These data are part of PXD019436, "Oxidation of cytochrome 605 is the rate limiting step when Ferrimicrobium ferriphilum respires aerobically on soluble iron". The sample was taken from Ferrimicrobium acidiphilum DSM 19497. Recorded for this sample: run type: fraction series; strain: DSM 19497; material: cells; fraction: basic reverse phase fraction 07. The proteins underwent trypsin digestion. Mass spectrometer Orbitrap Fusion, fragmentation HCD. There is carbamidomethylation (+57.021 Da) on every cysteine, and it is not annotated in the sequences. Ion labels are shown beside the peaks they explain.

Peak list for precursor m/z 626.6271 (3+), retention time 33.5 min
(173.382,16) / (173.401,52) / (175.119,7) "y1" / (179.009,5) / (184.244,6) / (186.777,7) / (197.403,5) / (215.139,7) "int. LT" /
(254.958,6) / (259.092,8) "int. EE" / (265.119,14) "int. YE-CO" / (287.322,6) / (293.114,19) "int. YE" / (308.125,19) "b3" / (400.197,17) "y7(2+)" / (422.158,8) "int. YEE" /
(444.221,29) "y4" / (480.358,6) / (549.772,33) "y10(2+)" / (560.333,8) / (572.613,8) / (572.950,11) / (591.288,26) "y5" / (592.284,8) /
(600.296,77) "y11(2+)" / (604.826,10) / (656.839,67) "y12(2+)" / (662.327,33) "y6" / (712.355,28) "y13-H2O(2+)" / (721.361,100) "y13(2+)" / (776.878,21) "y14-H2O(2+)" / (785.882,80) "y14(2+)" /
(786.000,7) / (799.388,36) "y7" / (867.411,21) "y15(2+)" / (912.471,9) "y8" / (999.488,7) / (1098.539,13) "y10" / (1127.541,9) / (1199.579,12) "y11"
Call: SGYEELTGQ[+0.9840]LHAFPGDR
Confidence: 95%
Mods: deamidation on Q9 | Molecular formula: C82H120N22O29 | Mass error: +0.2 ppm | Matched intensity: 79% | Bond coverage: 12 of 16 | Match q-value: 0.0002 | Taxon: Ferrimicrobium acidiphilum | Neutral mass: 1876.859 Da | Residues the ladder does not order: S1-G2, G8-Q9, P14-D16